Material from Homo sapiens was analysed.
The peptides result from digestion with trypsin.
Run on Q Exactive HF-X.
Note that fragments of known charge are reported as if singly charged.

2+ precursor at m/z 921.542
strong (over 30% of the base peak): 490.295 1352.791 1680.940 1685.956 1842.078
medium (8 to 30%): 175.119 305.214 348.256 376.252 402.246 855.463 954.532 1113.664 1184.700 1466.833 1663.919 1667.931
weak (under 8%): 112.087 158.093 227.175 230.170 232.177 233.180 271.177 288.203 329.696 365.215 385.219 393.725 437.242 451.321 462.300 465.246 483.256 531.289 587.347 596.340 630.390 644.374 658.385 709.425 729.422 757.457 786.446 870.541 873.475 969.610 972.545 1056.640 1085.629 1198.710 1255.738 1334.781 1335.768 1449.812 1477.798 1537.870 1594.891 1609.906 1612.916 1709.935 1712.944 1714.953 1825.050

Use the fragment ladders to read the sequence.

Precursor (2+) at m/z 921.542: neutral mass 1841.069 Da.

y ions in order from the C-terminus, measured from water plus a proton (19.018):
y1 175.119: +156.101 = R
y2 288.203: +113.084 = L/I
y3 402.246: +114.043 = N
y4 531.289: +129.043 = E
y5 644.374: +113.085 = L/I
y6 757.457: +113.083 = L/I
y7 870.541: +113.084 = L/I
y8 969.610: +99.069 = V
y9 1056.640: +87.030 = S
y10 1113.664: +57.024 = G
y11 1184.700: +71.036 = A
y12 1255.738: +71.038 = A
y13 1352.791: +97.053 = P
y14 1466.833: +114.042 = N
The whole peptide (MH+) lies 375.24 above the last y ion, matching A with the terminal +304.21

Take a proton (1.007) as the start and read the b series from the N-terminus:
b1 376.252: +375.245 = A with the terminal +304.21
b2 490.295: +114.043 = N
b3 587.347: +97.052 = P
b4 658.385: +71.038 = A
b5 729.422: +71.037 = A
b6 786.446: +57.024 = G
b7 873.475: +87.029 = S
b8 972.545: +99.070 = V
b9 1085.629: +113.084 = L/I
b10 1198.710: +113.081 = L/I

The matched peptide reads [TMTpro]-ANPAAGSVILLENLR and has a calculated mass of 1841.070 Da. Note that the steps do not separate L from I.

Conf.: very strong
Fragment matches:
175.119: y1
288.203: y2
402.246: y3
531.289: y4
644.374: y5
757.457: y6
870.541: y7
969.610: y8
1056.640: y9
1113.664: y10
1184.700: y11
1255.738: y12
1352.791: y13
1466.833: y14
376.252: b1
490.295: b2
587.347: b3
658.385: b4
729.422: b5
786.446: b6
873.475: b7
972.545: b8
1085.629: b9
1198.710: b10
158.093: y1-NH3
271.177: y2-NH3
385.219: y3-NH3
1334.781: y13-H2O
1335.768: y13-NH3
1449.812: y14-NH3
855.463: b7-H2O
954.532: b8-H2O
348.256: a1
462.300: a2
630.390: a4
1842.078: parent
227.175: internal-IL
483.256: internal-PAAGSV
112.087: R-NH3 immonium
305.214: cleaved tag